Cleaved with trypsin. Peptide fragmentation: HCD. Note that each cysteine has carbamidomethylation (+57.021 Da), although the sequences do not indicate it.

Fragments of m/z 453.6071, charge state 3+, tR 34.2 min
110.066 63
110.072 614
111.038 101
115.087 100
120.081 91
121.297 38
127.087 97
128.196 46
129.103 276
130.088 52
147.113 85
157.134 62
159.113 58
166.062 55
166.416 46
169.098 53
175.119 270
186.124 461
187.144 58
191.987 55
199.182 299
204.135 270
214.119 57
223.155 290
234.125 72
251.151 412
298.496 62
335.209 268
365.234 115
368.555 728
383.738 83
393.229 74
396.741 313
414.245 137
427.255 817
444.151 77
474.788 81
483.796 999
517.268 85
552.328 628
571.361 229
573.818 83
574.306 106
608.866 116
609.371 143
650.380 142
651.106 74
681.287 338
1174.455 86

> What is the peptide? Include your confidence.
AALHLSVPRPAAR
ID confidence: confident
Other possibilities: -

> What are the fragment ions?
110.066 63 n/a
110.072 614 imm H
111.038 101 n/a
115.087 100 a2
120.081 91 n/a
121.297 38 n/a
127.087 97 n/a
128.196 46 n/a
129.103 276 n/a
130.088 52 n/a
147.113 85 n/a
157.134 62 n/a
159.113 58 n/a
166.062 55 n/a
166.416 46 n/a
169.098 53 int. PA
175.119 270 y1
186.124 461 n/a
187.144 58 n/a
191.987 55 n/a
199.182 299 n/a
204.135 270 n/a
214.119 57 n/a
223.155 290 int. LH-CO
234.125 72 n/a
251.151 412 int. LH
298.496 62 n/a
335.209 268 n/a
365.234 115 n/a
368.555 728 y10^3
383.738 83 y7^2
393.229 74 b4
396.741 313 n/a
414.245 137 y4
427.255 817 y8^2
444.151 77 n/a
474.788 81 y9-H2O^2
483.796 999 y9^2
517.268 85 n/a
552.328 628 y10^2
571.361 229 n/a
573.818 83 n/a
574.306 106 n/a
608.866 116 y11^2
609.371 143 y11^2 13C
650.380 142 y6-NH3
651.106 74 n/a
681.287 338 n/a
1174.455 86 n/a